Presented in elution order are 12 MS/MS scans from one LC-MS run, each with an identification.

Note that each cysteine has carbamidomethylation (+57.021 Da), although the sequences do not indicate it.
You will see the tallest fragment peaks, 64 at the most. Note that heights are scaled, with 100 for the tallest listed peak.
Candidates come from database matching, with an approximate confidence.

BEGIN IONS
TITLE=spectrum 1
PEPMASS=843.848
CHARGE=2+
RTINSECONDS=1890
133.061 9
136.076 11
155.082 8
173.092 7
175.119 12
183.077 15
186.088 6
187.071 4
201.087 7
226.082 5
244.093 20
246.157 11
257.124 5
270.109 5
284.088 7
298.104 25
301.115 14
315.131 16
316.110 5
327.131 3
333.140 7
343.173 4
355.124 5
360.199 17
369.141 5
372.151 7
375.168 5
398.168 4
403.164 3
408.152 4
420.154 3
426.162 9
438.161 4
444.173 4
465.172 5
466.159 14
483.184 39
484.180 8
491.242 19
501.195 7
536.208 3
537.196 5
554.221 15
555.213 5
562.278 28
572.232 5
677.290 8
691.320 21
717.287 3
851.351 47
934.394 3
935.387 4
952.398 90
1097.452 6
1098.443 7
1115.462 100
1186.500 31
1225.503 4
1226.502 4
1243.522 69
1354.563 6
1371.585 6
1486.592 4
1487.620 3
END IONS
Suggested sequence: EADQGAYTCEAMNAR (prob. 99%)
Peak assignments: 136.076 is imm. Y | 173.092 is a2 | 175.119 is y1 | 183.077 is b2-18 | 186.088 is internal QG | 187.071 is internal AD | 201.087 is b2 | 244.093 is internal DQ | 246.157 is y2 | 257.124 is internal QGA | 298.104 is b3-18 | 301.115 is internal DQG | 315.131 is internal ADQ | 343.173 is y3-17 | 360.199 is y3 | 372.151 is internal ADQG | 426.162 is b4-18 | 444.173 is b4 | 483.184 is b5-18 | 491.242 is y4 | 501.195 is b5 | 554.221 is b6-18 | 562.278 is y5 | 572.232 is b6 | 677.290 is y12-18(2+) | 691.320 is y6 | 717.287 is b7-18 | 851.351 is y7 | 934.394 is y8-18 | 952.398 is y8 | 1097.452 is y9-18 | 1098.443 is y9-17 | 1115.462 is y9 | 1186.500 is y10 | 1225.503 is y11-18 | 1226.502 is y11-17 | 1243.522 is y11 | 1354.563 is y12-17 | 1371.585 is y12

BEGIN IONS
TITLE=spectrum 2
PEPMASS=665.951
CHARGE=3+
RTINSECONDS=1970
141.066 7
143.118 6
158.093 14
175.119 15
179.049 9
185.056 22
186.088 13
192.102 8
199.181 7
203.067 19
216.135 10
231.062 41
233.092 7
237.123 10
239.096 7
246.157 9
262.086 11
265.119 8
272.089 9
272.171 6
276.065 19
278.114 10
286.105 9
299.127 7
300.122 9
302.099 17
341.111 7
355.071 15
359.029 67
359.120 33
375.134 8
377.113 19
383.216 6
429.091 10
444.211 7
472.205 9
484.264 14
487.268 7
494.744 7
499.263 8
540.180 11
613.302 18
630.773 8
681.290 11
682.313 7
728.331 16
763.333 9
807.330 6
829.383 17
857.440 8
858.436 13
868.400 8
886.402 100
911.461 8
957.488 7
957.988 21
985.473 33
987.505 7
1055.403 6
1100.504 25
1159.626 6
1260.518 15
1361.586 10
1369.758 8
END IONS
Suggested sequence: DDAGLYTCDVGTDETHAR (prob. 99%)
Peak assignments: 158.093 is y1-17 | 175.119 is y1 | 203.067 is a2 | 231.062 is b2 | 237.123 is internal YT-28 | 246.157 is y2 | 262.086 is internal TC | 265.119 is internal YT | 276.065 is internal CD | 302.099 is b3 | 341.111 is b4-18 | 359.120 is b4 | 375.134 is internal CDV | 377.113 is internal TCD | 383.216 is y3 | 444.211 is a5 | 472.205 is b5 | 484.264 is y4 | 540.180 is internal YTCD | 613.302 is y5 | 630.773 is y11(2+) | 681.290 is y12(2+) | 728.331 is y6 | 829.383 is y7 | 868.400 is y8-18 | 886.402 is y8 | 985.473 is y9 | 1100.504 is y10 | 1361.586 is y12

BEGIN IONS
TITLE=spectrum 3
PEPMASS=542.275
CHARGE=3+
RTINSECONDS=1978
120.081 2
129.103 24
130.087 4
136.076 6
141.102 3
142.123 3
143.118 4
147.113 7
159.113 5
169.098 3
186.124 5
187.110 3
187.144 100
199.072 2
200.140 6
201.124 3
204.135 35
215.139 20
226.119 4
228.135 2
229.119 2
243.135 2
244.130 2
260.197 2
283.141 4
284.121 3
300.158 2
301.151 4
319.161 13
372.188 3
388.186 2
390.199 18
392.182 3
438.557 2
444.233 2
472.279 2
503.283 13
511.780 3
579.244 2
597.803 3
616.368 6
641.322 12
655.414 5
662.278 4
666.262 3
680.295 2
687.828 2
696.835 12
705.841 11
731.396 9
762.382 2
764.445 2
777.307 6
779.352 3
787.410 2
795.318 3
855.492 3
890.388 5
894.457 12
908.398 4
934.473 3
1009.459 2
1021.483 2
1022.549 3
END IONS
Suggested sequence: TLESGDKYDIIADGK (prob. 99%)
Peak assignments: 129.103 is y1-18 | 130.087 is y1-17 | 136.076 is imm. Y | 147.113 is y1 | 186.124 is y2-18 | 187.110 is y2-17 | 187.144 is a2 | 201.124 is internal DI-28 | 204.135 is y2 | 215.139 is b2 | 229.119 is internal DI | 243.135 is internal LE | 244.130 is internal DK | 300.158 is internal IAD | 301.151 is y3-18 | 319.161 is y3 | 372.188 is y4-18 | 388.186 is internal SGDK | 390.199 is y4 | 392.182 is internal YDI | 503.283 is y5 | 511.780 is y9(2+) | 597.803 is y11(2+) | 616.368 is y6 | 641.322 is y12(2+) | 696.835 is y13-18(2+) | 705.841 is y13(2+) | 731.396 is y7 | 762.382 is y14(2+) | 894.457 is y8 | 1022.549 is y9

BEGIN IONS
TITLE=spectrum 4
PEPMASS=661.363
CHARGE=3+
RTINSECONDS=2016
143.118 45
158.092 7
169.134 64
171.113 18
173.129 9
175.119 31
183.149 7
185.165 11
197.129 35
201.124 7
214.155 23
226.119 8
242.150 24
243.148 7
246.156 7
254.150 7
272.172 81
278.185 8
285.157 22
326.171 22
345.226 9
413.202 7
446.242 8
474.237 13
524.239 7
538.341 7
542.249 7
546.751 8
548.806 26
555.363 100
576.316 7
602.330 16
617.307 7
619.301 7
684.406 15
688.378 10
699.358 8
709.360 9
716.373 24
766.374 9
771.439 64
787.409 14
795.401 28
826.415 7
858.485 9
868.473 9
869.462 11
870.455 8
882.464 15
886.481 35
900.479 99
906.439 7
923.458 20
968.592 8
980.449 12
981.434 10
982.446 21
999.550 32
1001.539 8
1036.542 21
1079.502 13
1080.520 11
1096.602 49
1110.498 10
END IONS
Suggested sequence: AVNKYGPGVPVESEPIVAR (prob. 99%)
Peak assignments: 143.118 is a2 | 158.092 is y1-17 | 169.134 is internal VP-28 | 171.113 is b2 | 175.119 is y1 | 197.129 is internal VP | 243.148 is internal NK | 246.156 is y2 | 254.150 is internal PGV | 278.185 is y5(2+) | 285.157 is b3 | 326.171 is internal PVE | 345.226 is y3 | 413.202 is internal PVES | 446.242 is internal KYGP | 538.341 is y5-17 | 542.249 is internal PVESE | 548.806 is y10(2+) | 555.363 is y5 | 576.316 is b5 | 684.406 is y6 | 771.439 is y7 | 787.409 is b8 | 858.485 is a9 | 868.473 is b9-18 | 869.462 is b9-17 | 882.464 is y8-18 | 886.481 is b9 | 900.479 is y8 | 999.550 is y9 | 1096.602 is y10

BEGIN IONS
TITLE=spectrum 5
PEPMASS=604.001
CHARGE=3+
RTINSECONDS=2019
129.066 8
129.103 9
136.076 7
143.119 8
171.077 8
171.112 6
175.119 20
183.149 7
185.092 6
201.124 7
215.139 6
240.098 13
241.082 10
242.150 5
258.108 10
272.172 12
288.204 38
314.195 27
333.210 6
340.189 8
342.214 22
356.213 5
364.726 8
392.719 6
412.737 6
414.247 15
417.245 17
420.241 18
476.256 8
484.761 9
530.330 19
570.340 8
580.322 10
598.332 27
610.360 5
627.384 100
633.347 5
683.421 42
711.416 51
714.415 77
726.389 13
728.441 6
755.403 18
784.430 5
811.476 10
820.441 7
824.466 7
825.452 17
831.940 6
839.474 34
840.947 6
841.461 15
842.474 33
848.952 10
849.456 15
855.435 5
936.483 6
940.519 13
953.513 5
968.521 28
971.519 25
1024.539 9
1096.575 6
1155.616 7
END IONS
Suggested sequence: LGSRPSIQEQSPLELR (prob. 99%)
Peak assignments: 143.119 is a2 | 171.112 is b2 | 175.119 is y1 | 185.092 is internal PS | 201.124 is internal SI | 240.098 is internal QE-18 | 242.150 is internal IQ | 258.108 is internal QE | 288.204 is y2 | 314.195 is y5(2+) | 340.189 is internal PLE | 356.213 is b7(2+) | 412.737 is y7-18(2+) | 414.247 is b4 | 417.245 is y3 | 420.241 is b8(2+) | 484.761 is b9(2+) | 530.330 is y4 | 570.340 is a6 | 580.322 is b6-18 | 598.332 is b6 | 610.360 is y5-17 | 627.384 is y5 | 683.421 is a7 | 711.416 is b7 | 714.415 is y6 | 811.476 is a8 | 820.441 is y14(2+) | 824.466 is y7-18 | 825.452 is y7-17 | 839.474 is b8 | 842.474 is y7 | 848.952 is y15(2+) | 849.456 is y15(2+) M+1 | 940.519 is a9 | 953.513 is y8-18 | 968.521 is b9 | 971.519 is y8 | 1096.575 is b10

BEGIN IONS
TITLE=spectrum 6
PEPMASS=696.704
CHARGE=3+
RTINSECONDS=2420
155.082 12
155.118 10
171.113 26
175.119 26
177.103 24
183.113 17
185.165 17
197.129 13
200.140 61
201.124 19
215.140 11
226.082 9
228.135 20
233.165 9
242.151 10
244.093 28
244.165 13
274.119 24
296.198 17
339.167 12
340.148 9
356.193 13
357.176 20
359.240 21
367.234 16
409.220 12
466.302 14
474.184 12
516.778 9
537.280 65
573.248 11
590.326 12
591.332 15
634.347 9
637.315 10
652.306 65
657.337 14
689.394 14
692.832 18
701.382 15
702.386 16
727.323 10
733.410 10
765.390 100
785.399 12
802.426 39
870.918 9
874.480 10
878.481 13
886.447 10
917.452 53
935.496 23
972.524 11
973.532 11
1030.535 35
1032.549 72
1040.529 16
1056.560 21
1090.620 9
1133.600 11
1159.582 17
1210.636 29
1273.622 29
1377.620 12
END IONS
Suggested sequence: AVLTVVKDDDPGILDQFSR (prob. 99%)
Peak assignments: 171.113 is b2 | 175.119 is y1 | 357.176 is internal LDQ | 367.234 is b4-18 | 409.220 is y3 | 466.302 is b5-18 | 474.184 is internal KDDD | 516.778 is y9(2+) | 537.280 is y4 | 652.306 is y5 | 765.390 is y6 | 878.481 is y7 | 935.496 is y8 | 1032.549 is y9 | 1056.560 is b10 | 1210.636 is b12 | 1377.620 is y12

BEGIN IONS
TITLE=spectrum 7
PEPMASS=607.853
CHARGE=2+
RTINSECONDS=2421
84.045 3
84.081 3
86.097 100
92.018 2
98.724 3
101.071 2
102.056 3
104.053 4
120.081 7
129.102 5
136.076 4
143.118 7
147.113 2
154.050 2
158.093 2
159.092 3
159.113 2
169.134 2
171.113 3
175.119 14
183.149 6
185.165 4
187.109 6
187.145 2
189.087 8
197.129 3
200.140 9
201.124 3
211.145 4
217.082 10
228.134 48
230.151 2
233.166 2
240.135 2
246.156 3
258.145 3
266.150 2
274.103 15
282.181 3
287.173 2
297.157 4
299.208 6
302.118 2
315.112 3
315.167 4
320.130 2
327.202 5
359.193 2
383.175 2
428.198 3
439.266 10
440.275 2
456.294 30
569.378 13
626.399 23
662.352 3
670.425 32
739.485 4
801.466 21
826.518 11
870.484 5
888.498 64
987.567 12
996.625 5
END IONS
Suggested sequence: GGIVSMTLPIAR (prob. 99%)
Species: Sus scrofa
Peak assignments: 86.097 is imm. L/I | 104.053 is imm. M | 143.118 is internal GI-28 | 158.093 is y1-17 | 159.113 is internal VS-28 | 171.113 is internal GI | 175.119 is y1 | 183.149 is internal LP-28 | 187.109 is internal VS | 200.140 is a3 | 211.145 is internal LP | 228.134 is b3 | 246.156 is y2 | 282.181 is internal PIA | 299.208 is a4 | 302.118 is internal SMT-18 | 320.130 is internal SMT | 327.202 is b4 | 439.266 is y4-17 | 456.294 is y4 | 569.378 is y5 | 670.425 is y6 | 801.466 is y7 | 870.484 is y8-18 | 888.498 is y8 | 987.567 is y9

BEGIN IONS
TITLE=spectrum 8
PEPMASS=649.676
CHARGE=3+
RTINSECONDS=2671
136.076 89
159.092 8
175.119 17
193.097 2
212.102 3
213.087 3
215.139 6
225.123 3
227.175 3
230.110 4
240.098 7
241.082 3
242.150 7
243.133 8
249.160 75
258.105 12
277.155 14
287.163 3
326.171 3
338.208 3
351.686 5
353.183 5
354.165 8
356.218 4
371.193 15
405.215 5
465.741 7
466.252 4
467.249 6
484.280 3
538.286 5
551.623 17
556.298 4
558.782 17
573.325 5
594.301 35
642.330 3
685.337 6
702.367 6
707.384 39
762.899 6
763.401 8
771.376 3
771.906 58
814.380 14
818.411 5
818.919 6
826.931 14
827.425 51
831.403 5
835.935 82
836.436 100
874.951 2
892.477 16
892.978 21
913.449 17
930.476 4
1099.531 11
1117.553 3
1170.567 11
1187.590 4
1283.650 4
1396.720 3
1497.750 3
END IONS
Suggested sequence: YLQELLAWVEENQRR (prob. 99%)
Peak assignments: 136.076 is imm. Y | 159.092 is imm. W | 175.119 is y1 | 215.139 is internal EL-28 | 225.123 is internal EL-18 | 227.175 is internal LL | 242.150 is internal LQ | 243.133 is internal EL | 249.160 is a2 | 277.155 is b2 | 287.163 is y4(2+) | 338.208 is internal ELL-18 | 351.686 is y5(2+) | 353.183 is internal LQE-18 | 356.218 is internal ELL | 371.193 is internal LQE | 405.215 is b3 | 465.741 is y7(2+) | 484.280 is internal LQEL | 556.298 is y4-17 | 558.782 is y8(2+) | 573.325 is y4 | 594.301 is y9(2+) | 642.330 is y10-17(2+) | 685.337 is y5-17 | 702.367 is y5 | 707.384 is y11(2+) | 762.899 is y12-18(2+) | 763.401 is y12-18(2+) M+1 | 771.906 is y12(2+) | 814.380 is y6-17 | 826.931 is y13-18(2+) | 827.425 is y13-17(2+) | 831.403 is y6 | 835.935 is y13(2+) | 836.436 is y13(2+) M+1 | 892.477 is y14(2+) | 892.978 is y14(2+) M+1 | 913.449 is y7-17 | 930.476 is y7 | 1099.531 is y8-17 | 1170.567 is y9-17 | 1187.590 is y9 | 1283.650 is y10-17

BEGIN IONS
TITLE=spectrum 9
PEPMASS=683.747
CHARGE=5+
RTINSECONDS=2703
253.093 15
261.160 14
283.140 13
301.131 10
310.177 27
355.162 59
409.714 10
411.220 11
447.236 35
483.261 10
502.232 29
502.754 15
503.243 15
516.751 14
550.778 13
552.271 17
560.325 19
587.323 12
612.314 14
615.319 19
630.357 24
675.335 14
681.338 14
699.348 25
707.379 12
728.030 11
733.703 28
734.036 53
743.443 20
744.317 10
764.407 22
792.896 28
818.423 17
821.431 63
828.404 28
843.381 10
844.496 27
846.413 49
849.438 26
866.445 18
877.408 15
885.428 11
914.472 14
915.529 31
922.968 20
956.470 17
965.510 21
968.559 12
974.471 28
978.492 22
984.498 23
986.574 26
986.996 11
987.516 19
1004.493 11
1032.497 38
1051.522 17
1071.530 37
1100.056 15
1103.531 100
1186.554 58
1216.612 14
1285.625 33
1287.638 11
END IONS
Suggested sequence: FLVHDSFWALPEQFLGNKVDSYGGFLHYK (prob. 99%)
Peak assignments: 253.093 is internal HD | 261.160 is b2 | 301.131 is internal HY | 310.177 is y2 | 355.162 is internal PEQ | 411.220 is y7(2+) | 447.236 is y3 | 502.232 is internal PEQF | 516.751 is b8(2+) | 552.271 is b9(2+) | 560.325 is y4 | 612.314 is b5 | 615.319 is internal PEQFL | 681.338 is b6-18 | 699.348 is b6 | 733.703 is y19(3+) | 734.036 is y19(3+) M+1 | 764.407 is y6 | 792.896 is y14(2+) | 818.423 is a7 | 821.431 is y7 | 828.404 is b7-18 | 846.413 is b7 | 849.438 is y15(2+) | 922.968 is y16(2+) | 978.492 is y17-17(2+) | 984.498 is y8 | 986.996 is y17(2+) | 1032.497 is b8 | 1051.522 is y18(2+) | 1071.530 is y9 | 1100.056 is y19(2+) | 1103.531 is b9 | 1186.554 is y10 | 1216.612 is b10 | 1285.625 is y11

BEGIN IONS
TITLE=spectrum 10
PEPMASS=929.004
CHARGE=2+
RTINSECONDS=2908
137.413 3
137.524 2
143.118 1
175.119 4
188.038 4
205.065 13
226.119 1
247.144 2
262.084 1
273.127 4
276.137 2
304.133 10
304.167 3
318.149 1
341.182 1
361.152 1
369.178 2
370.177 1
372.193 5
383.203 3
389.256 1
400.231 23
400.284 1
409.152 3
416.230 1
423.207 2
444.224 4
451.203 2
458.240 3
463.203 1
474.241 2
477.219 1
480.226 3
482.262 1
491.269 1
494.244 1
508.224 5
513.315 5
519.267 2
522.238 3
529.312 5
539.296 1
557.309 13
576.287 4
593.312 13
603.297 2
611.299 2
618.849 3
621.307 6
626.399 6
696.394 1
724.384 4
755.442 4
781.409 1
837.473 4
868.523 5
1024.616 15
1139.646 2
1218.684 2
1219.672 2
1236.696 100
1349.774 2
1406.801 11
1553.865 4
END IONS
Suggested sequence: GM[Oxidation]VFGIPDGVLELIPQR (prob. 99%)
Peak assignments: 175.119 is y1 | 205.065 is b2 | 226.119 is internal PQ | 247.144 is internal VF | 276.137 is a3 | 304.133 is b3 | 304.167 is internal VFG | 369.178 is internal PDGV | 383.203 is y3-17 | 400.231 is y3 | 423.207 is a4 | 444.224 is b5-64 | 451.203 is b4 | 480.226 is a5 | 482.262 is internal PDGVL | 508.224 is b5 | 513.315 is y4 | 557.309 is b6-64 | 593.312 is a6 | 603.297 is b6-18 | 618.849 is y11(2+) | 621.307 is b6 | 626.399 is y5 | 755.442 is y6 | 868.523 is y7 | 1024.616 is y9 | 1139.646 is y10 | 1218.684 is y11-18 | 1219.672 is y11-17 | 1236.696 is y11 | 1349.774 is y12 | 1406.801 is y13 | 1553.865 is y14

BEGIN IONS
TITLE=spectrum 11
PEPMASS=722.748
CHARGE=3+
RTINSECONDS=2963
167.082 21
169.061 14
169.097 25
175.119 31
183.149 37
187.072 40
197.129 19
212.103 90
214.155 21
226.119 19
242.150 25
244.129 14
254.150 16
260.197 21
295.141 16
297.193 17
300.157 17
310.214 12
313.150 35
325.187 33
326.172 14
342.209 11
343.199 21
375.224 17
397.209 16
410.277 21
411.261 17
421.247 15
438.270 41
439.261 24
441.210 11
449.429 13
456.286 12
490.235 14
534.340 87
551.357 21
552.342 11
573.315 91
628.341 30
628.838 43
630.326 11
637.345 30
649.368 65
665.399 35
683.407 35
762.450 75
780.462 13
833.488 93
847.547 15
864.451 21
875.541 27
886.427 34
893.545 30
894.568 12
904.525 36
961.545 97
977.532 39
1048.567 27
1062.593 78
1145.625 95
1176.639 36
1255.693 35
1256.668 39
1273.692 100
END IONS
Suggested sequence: QLTLLGGPIPNTGAALDFVLR (prob. 99%)
Peak assignments: 175.119 is y1 | 212.103 is internal PN | 214.155 is a2 | 242.150 is b2 | 295.141 is internal PNT-18 | 300.157 is internal ALD | 313.150 is internal PNT | 325.187 is y5(2+) | 326.172 is b3-17 | 343.199 is b3 | 438.270 is b4-18 | 441.210 is internal PNTGA | 456.286 is b4 | 534.340 is y4 | 551.357 is b5-18 | 552.342 is b5-17 | 628.341 is y12-18(2+) | 628.838 is y12-17(2+) | 637.345 is y12(2+) | 649.368 is y5 | 665.399 is b7-18 | 683.407 is b7 | 762.450 is y6 | 780.462 is b8 | 833.488 is y7 | 875.541 is b9-18 | 893.545 is b9 | 904.525 is y8 | 961.545 is y9 | 1062.593 is y10 | 1176.639 is y11 | 1256.668 is y12-17 | 1273.692 is y12

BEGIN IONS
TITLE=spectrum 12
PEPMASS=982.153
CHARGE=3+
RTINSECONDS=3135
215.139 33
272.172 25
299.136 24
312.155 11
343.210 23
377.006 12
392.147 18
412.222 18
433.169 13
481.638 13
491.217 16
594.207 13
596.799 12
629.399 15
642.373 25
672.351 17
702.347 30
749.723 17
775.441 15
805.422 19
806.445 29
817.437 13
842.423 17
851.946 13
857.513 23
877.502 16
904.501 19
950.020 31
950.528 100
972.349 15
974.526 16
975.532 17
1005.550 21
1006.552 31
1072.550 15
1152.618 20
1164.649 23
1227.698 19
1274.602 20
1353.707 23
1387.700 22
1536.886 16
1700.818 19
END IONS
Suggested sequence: TGLDSPTGIDFSDITANSFTVYWIAPR (prob. 90%)
Peak assignments: 272.172 is y2 | 343.210 is y3 | 642.373 is y5 | 805.422 is y6 | 842.423 is b9 | 904.501 is y7 | 1005.550 is y8 | 1152.618 is y9 | 1353.707 is y11

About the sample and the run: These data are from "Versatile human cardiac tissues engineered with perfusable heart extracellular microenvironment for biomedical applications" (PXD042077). The origin of the sample is Sus scrofa domesticus. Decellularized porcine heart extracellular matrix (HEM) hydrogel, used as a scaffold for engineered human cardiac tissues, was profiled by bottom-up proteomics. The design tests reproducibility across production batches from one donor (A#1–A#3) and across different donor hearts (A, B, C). The sample: material: decellularized heart extracellular matrix hydrogel. The peptides result from digestion with trypsin. The mass spectrometer used was Q Exactive HF, with HCD as the fragmentation method.